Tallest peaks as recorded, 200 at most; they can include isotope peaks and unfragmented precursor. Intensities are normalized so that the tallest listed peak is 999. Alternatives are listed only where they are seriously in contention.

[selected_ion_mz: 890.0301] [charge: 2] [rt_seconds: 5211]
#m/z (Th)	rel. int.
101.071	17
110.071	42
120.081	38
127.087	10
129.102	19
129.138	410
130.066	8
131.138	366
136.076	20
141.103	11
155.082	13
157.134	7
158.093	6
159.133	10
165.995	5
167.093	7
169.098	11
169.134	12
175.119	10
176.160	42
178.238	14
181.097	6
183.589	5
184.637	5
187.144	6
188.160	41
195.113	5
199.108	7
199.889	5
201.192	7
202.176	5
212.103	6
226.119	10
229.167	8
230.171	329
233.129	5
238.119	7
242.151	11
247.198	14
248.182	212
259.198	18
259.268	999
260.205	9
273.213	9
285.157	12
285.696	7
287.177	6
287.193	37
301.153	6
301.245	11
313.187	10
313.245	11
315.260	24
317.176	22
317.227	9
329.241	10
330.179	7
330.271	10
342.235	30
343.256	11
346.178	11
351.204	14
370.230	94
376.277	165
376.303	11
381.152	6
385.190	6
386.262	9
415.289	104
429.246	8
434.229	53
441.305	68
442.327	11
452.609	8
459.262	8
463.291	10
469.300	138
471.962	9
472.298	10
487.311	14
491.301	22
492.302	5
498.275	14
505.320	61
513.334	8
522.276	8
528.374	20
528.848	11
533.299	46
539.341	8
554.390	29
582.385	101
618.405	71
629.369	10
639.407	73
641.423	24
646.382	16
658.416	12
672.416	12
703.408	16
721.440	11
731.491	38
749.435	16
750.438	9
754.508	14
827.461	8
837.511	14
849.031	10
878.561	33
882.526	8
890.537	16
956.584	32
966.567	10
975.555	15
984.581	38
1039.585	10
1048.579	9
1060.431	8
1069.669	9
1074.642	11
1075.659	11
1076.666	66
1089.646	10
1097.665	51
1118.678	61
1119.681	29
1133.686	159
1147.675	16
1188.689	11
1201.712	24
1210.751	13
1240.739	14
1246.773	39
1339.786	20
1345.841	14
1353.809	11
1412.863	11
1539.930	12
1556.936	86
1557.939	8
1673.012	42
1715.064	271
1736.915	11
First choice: [TMT6plex]-GM[Oxidation]VIGPTFLLEK[TMT6plex]
Confidence in the match: 99%
Modified residues: a TMT 6/10/11-plex tag on the N-terminus, oxidation on M2 and a TMT 6/10/11-plex tag on K12; Precursor error: +2.2 ppm; Intensity explained: 45%; Bonds covered: 10 of 11; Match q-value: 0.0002; Protein: Cyclic pyranopterin monophosphate synthase (moaC, O05520); Protein positions: 138-149; Taxon: Bacillus subtilis; Observed mass: 1778.046 Da; Residues whose order the peaks leave open: P6-T7
Matched peaks: {"120.081": "imm(F)", "129.138": "tag reporter", "131.138": "tag reporter", "230.171": "cleaved tag", "259.198": "a1", "287.193": "b1", "370.230": "b2-CH4SO", "376.277": "y1", "434.229": "b2", "469.300": "b3-CH4SO", "487.311": "y2-H2O", "505.320": "y2", "533.299": "b3", "582.385": "b4-CH4SO", "618.405": "y3", "639.407": "b5-CH4SO", "646.382": "b4", "703.408": "b5", "731.491": "y4", "837.511": "b7-CH4SO", "878.561": "y5", "984.581": "b8-CH4SO", "1048.579": "b8", "1076.666": "y7", "1097.665": "b9-CH4SO", "1133.686": "y8", "1210.751": "b10-CH4SO", "1246.773": "y9", "1339.786": "b11-CH4SO", "1345.841": "y10"}

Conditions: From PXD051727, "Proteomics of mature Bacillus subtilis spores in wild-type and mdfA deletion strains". The biological source of the sample is Bacillus subtilis PY79. Recorded for this sample: strain: PY79; material: mature spores; extract: high pH reversed-phase peptide fraction; fraction: 7. The proteins were cleaved with trypsin. Measured on Orbitrap Fusion.